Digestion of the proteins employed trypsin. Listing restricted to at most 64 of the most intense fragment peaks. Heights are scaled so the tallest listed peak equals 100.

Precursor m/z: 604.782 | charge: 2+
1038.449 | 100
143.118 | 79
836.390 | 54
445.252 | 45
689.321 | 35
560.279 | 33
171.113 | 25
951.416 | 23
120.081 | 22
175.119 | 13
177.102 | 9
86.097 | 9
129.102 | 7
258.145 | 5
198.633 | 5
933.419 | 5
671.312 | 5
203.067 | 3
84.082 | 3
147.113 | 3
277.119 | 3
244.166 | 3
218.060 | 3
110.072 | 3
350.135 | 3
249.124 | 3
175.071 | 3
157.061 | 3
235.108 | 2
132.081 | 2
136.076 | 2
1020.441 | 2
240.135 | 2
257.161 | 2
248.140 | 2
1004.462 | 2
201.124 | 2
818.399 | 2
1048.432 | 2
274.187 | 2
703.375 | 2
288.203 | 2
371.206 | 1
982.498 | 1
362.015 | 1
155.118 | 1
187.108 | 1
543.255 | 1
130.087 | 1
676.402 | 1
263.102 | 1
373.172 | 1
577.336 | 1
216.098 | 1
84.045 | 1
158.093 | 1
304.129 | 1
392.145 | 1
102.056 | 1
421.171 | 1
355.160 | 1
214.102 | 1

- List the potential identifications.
  AVSDFEDGNVR 99%

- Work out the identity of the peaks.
  175.119 is y1, 274.187 is y2, 445.252 is y4, 560.279 is y5, 689.321 is y6, 836.390 is y7, 951.416 is y8, 1038.449 is y9, 171.113 is b2, 258.145 is b3, 373.172 is b4, 158.093 is y1-17, 257.161 is y2-17, 371.206 is y3-17, 543.255 is y5-17, 671.312 is y6-18, 1020.441 is y9-18, 240.135 is b3-18, 355.160 is b4-18, 143.118 is a2, 175.071 is int. SD-28, 187.108 is int. VS, 203.067 is int. SD, 235.108 is int. DF-28, 249.124 is int. FE-28, 263.102 is int. DF, 277.119 is int. FE, 350.135 is int. SDF, 392.145 is int. DFE, 84.045 is imm(E-18), 102.056 is imm(E), 120.081 is imm(F)

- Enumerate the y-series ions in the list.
  y1, y2, y4, y5, y6, y7, y8 and y9.

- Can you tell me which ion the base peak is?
  m/z 1038.449 corresponds to y9, i.e. the last 9 residues (SDFEDGNVR), charge 1+.

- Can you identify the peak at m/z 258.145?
  The ion observed at m/z 258.145 is b3. It represents the first 3 residues (AVS), charge 1+.

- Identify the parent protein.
  Major vault protein (A0A5K4F4G0), residues 127 to 137; the same sequence is also encoded elsewhere (other genes: 1).